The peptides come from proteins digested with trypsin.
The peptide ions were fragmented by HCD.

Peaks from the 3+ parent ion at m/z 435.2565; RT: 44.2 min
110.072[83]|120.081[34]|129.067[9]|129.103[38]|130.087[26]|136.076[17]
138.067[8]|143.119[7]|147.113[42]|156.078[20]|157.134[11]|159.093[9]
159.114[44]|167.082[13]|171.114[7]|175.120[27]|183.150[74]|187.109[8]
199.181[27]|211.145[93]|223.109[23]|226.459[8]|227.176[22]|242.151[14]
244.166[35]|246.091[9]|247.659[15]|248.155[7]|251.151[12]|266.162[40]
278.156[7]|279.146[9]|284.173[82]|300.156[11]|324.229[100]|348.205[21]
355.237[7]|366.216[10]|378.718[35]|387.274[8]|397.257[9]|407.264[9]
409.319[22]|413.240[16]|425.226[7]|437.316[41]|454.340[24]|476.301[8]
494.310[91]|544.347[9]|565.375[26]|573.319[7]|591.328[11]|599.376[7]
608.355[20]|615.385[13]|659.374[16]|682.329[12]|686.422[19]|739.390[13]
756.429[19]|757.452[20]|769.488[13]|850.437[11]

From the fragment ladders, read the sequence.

Precursor m/z 435.2565, charge 3+, neutral mass 1302.748 Da.

y series (read from the C-terminus; start 19.018, water plus a proton):
y1 147.113: +128.095 = K
y2 284.173: +137.060 = H
y3 397.257: +113.084 = L/I
y4 494.310: +97.053 = P
y5 608.355: +114.045 = N
y6 739.390: +131.035 = M
End of the y ladder to MH+: 564.36 = residues not identified by this step

For the b series, read from the N-terminus and start from a proton (1.007):
b2 211.145: +210.138 = a gap that fits L/I + P (order open)
b3 324.229: +113.084 = L/I
b4 437.316: +113.087 = L/I
b5 565.375: +128.059 = Q

So far the sequence reads <gap 210.138>LLQMNPLHK, with masses in place of the unread parts. L stands for leucine or isoleucine, which have the same mass.

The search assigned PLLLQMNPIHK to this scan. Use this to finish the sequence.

The gap of 210.138 is PL, calculated 210.137.
Its calculated mass is 1302.748 Da, and the precursor gives 1302.748.

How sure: firm, 99%
Explained peaks:
- 110.07: imm(H)
- 129.10: y1-H2O
- 130.09: y1-NH3
- 147.11: y1
- 183.15: a2
- 199.18: internal-LL-CO
- 211.15: b2
- 227.18: internal-LL
- 242.15: internal-LQ
- 246.09: internal-MN
- 247.66: y4 2+
- 251.15: internal-IH
- 266.16: y2-H2O
- 284.17: y2
- 324.23: b3
- 348.21: internal-PIH
- 355.24: internal-LLQ
- 397.26: y3
- 409.32: a4
- 437.32: b4
- 476.30: y4-H2O
- 494.31: y4
- 565.38: b5
- 591.33: y5-NH3
- 608.36: y5
- 739.39: y6